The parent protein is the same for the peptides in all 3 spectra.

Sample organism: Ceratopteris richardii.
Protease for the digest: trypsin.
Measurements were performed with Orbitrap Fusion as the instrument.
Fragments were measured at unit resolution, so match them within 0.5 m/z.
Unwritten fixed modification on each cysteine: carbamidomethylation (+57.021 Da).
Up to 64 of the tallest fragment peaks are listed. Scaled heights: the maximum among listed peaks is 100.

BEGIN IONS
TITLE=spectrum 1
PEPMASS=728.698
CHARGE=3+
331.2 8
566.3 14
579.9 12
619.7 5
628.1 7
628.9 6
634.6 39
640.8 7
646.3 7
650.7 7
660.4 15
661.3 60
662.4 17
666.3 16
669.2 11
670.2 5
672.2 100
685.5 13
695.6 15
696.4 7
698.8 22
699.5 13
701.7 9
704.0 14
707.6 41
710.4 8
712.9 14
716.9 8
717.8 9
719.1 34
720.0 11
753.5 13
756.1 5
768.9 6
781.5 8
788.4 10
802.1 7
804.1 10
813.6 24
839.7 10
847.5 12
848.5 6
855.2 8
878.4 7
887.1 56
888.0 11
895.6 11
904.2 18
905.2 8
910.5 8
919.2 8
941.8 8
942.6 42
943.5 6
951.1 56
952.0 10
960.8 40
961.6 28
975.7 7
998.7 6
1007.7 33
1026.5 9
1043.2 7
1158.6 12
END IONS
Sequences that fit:
- VAIQM[Oxidation]NDTHPTLSVPELM[Oxidation]R	confident
Assignments:
mz,ion
672.2,y17^3
661.3,y5
887.1,y15^2
951.1,y16^2
960.8,y8
634.6,y16^3
1007.7,y17^2
813.6,y14^2
698.8,y12^2
662.4,y5 M+1
660.4,b12-H2O^2
712.9,b13^2
704.0,b13-H2O^2
753.5,b14-H2O^2
579.9,y10^2
1158.6,y10
847.5,y7
669.2,b12^2
788.4,b7
1026.5,b9
331.2,y5^2
1043.2,y18^2
802.1,b15-H2O^2
848.5,y7 M+1

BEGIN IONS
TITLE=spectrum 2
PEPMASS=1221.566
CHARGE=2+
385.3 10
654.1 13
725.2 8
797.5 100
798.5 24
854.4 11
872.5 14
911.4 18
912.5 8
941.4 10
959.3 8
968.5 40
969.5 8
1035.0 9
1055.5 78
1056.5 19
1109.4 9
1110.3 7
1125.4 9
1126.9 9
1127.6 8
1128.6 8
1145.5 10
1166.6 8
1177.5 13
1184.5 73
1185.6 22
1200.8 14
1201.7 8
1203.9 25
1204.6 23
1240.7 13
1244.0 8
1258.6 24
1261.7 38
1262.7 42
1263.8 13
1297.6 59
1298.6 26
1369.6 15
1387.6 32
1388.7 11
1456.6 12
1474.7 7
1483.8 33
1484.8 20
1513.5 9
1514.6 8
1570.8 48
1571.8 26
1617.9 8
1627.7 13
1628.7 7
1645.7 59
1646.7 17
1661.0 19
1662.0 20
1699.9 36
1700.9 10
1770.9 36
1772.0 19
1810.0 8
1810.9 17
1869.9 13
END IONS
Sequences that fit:
- EGQEEVAESWLESGNPWEIPR	confident
Assignments:
mz,ion
797.5,y6
1055.5,y9
1184.5,y10
1645.7,b15
1297.6,y11
1570.8,y13
968.5,y8
1699.9,y14
1770.9,y15
1483.8,y12
1387.6,b12
1571.8,y13 M+1
1298.6,y11 M+1
798.5,y6 M+1
1258.6,b11
1185.6,y10 M+1
1484.8,y12 M+1
1056.5,y9 M+1
1772.0,y15 M+1
911.4,y7
1646.7,b15 M+1
1369.6,b12-H2O
872.5,b8
1240.7,b11-H2O
1627.7,b15-H2O
1869.9,y16
1456.6,b13-H2O
854.4,b8-H2O
1388.7,b12 M+1
1145.5,b10
385.3,y3
941.4,b9-H2O
1700.9,y14 M+1
959.3,b9
969.5,y8 M+1
912.5,y7 M+1
725.2,b7-H2O
1617.9,a15
1166.6,y10-H2O
1474.7,b13

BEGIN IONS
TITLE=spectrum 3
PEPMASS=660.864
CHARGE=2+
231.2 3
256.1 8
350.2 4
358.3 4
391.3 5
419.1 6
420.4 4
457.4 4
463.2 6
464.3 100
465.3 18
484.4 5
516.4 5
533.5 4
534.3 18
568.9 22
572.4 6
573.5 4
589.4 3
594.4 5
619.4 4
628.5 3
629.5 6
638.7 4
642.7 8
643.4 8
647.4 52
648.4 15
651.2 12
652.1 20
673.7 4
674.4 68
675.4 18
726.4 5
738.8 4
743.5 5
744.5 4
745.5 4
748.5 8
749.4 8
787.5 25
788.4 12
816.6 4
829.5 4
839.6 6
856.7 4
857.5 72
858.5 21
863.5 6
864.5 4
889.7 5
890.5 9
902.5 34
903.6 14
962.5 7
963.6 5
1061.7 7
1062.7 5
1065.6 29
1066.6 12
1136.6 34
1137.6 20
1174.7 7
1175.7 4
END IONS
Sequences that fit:
- AIAYDLPIPGYK	confident
Assignments:
mz,ion
464.3,y4
857.5,b8
674.4,y6
647.4,b6
902.5,y8
1136.6,y10
1065.6,y9
787.5,y7
568.9,y10^2
858.5,b8 M+1
1137.6,y10 M+1
652.1,parent-H2O^2
675.4,y6 M+1
534.3,b5
465.3,y4 M+1
648.4,b6 M+1
903.6,y8 M+1
788.4,y7 M+1
1066.6,y9 M+1
256.1,b3
1174.7,b11
629.5,b6-H2O
839.6,b8-H2O
419.1,b4
516.4,b5-H2O
391.3,a4
726.4,b7-H2O
1175.7,b11 M+1
829.5,a8
350.2,y3-NH3
533.5,y9^2

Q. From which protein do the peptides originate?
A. Alpha-1,4 glucan phosphorylase (KP509_11G073600, A0A8T2TR40).

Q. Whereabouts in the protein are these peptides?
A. EGQEEVAESWLESGNPWEIPR (246-266), AIAYDLPIPGYK (297-308), VAIQMNDTHPTLSVPELMR (403-421).

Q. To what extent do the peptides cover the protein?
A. 52 of 964 residues; coverage 5%.